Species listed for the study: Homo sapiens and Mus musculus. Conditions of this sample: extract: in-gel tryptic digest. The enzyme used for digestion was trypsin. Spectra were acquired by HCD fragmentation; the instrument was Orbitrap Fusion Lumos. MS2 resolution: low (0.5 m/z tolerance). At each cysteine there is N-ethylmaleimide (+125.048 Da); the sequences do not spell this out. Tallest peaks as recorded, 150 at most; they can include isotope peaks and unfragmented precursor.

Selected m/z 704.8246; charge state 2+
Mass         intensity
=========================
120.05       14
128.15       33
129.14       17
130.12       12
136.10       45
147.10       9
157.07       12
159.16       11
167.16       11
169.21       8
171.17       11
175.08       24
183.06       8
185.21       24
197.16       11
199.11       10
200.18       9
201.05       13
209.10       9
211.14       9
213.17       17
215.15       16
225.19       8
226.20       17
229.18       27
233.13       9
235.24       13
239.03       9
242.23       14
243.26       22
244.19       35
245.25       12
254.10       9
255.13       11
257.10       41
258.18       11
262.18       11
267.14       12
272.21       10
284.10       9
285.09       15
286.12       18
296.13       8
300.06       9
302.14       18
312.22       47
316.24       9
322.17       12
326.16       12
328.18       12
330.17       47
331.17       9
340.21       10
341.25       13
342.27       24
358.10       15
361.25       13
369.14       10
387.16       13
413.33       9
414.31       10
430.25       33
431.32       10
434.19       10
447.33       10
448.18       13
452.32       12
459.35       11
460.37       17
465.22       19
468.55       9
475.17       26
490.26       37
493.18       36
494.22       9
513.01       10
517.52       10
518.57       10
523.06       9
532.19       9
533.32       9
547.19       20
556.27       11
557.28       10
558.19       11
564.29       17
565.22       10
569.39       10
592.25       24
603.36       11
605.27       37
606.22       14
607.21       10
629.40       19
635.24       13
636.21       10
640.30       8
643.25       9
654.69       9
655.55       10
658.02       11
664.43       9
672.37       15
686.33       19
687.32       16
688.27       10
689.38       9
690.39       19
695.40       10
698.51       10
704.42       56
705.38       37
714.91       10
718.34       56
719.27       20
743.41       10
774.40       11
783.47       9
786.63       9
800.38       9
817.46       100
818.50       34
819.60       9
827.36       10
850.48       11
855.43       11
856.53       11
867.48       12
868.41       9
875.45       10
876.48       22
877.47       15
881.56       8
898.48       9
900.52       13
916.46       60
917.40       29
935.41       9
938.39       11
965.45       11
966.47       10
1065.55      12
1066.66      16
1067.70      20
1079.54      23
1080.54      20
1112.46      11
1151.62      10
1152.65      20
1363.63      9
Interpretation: CTYVVLDEADR - 0.99
Calculated mass: 1407.6340 Da; Explained intensity: 31%; Cleavages seen: 8 of 10; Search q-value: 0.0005; Precursor neutral mass: 1407.635 Da; Residues the ladder does not order: C1-T2, A9-D10
Ion assignments: y1 (175.08); y3 (361.25); y4 (490.26); y5 (605.27); y6 (718.34); y7 (817.46); y8 (916.46); y9 (1079.54); b2 (330.17); b3 (493.18); b4 (592.25); y1-H2O (157.07); y7-NH3 (800.38); y8-H2O (898.48); b3-H2O (475.17); a1 (201.05); a2 (302.14); a3 (465.22); a4 (564.29); imm Y (136.10); b3 M+1 (494.22); y5 M+1 (606.22); y6 M+1 (719.27); y7 M+1 (818.50); y8 M+1 (917.40); y9 M+1 (1080.54)